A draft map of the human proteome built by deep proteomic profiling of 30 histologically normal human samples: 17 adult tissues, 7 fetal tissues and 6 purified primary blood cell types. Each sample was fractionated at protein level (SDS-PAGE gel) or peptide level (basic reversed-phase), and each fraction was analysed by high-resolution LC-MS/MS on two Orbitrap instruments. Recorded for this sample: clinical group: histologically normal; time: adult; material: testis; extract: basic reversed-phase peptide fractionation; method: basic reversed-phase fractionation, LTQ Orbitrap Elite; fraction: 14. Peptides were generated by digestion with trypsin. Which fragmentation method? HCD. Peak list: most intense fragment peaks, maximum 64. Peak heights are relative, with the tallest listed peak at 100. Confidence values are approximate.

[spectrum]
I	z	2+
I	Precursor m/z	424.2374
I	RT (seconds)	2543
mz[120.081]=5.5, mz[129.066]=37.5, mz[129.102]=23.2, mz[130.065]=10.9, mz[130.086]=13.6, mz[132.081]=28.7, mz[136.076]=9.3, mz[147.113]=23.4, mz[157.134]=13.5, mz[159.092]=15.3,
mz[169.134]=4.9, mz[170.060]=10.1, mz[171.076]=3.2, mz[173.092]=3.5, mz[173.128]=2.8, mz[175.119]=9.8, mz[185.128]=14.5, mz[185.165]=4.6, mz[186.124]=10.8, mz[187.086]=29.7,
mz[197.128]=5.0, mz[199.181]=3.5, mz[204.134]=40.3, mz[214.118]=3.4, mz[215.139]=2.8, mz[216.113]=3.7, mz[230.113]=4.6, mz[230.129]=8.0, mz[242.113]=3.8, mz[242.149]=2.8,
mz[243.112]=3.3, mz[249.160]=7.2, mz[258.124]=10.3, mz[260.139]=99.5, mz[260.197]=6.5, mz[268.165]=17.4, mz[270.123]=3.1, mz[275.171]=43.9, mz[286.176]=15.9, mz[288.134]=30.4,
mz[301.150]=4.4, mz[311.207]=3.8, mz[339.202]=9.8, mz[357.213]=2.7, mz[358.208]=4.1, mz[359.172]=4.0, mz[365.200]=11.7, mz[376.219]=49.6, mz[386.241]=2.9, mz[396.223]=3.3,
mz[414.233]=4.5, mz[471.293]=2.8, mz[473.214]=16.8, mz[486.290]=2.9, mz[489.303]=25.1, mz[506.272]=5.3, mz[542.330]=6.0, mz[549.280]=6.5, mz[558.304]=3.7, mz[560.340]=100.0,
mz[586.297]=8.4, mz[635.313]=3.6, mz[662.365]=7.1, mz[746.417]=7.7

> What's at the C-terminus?
Lysine, symbol K.

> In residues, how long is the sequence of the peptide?
Its length is 8 residues.

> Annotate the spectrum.
129.07 internal AG | 129.10 y1-H2O | 130.09 y1-NH3 | 147.11 y1 | 157.13 internal AL-CO | 159.09 imm W | 173.09 internal TA | 185.13 internal AL | 186.12 y2-H2O | 197.13 internal LT-H2O | 204.13 y2 | 215.14 internal LT | 230.11 internal TAG | 230.13 internal WA-CO | 258.12 internal WA | 260.14 a2 | 268.17 internal ALT-H2O | 270.12 b2-H2O | 275.17 y3 | 286.18 internal ALT | 288.13 b2 | 357.21 internal ALTA | 358.21 y4-H2O | 359.17 b3 | 365.20 y7-NH3++ | 376.22 y4 | 471.29 y5-H2O | 489.30 y5 | 542.33 y6-H2O | 560.34 y6 | 746.42 y7

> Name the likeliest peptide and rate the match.
TWALTAGK, confident, 99%

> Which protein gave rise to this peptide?
Inactive serine/threonine-protein kinase TEX14 (TEX14, Q8IWB6), residues 127 to 134.

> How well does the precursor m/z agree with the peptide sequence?
Error +0.3 ppm vs. calculated m/z 424.2373.

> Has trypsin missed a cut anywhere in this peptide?
No missed sites.